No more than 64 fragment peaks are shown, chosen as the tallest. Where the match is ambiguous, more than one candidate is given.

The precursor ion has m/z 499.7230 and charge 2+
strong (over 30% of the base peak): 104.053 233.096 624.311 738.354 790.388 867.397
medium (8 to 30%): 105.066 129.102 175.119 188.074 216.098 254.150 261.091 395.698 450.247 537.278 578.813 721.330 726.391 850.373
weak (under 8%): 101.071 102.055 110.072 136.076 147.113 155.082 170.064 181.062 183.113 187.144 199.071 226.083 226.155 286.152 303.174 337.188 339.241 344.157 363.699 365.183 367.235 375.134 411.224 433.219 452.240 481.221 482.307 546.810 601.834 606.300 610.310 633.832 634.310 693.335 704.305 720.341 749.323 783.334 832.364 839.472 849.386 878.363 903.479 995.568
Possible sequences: {"MENSSFQR": "confident"}
Mods: none
Molecular formula: C40H63N13O15S
Share of listed intensity explained: 58%
Cleavages seen: 7 of 7
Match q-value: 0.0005
Source protein: Oxidoreductase family member subunit beta (MMP0305, Q6M0G6)
Location: 1-8
Neutral mass: 997.431 Da
Order taken from the database: none
Assignments: 101.071: Imm-Q, 102.055: Imm-E, 104.053: Imm-M, 175.119: y1, 233.096: a2, 261.091: b2, 286.152: y2-NH3, 303.174: y2, 375.134: b3, 433.219: y3-NH3, 450.247: y3, 537.278: y4, 606.300: y5-H2O, 624.311: y5, 720.341: y6-H2O, 721.330: y6-NH3, 738.354: y6, 849.386: y7-H2O, 850.373: y7-NH3, 867.397: y7
Probable co-eluting peptide: SQQPGVLPENM(ox)KR, 3+, precursor 500.59. Ions: 216.098: b2, 344.157: b3, 693.335: y5, 790.388: y6, 903.479: y7

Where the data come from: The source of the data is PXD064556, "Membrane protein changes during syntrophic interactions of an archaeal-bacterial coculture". The study's record names Nitratidesulfovibrio vulgaris str. Hildenborough and Methanococcus maripaludis S2. The protease here was trypsin. The peptide ions were fragmented by HCD; the mass spectrometer was Orbitrap Exploris 480.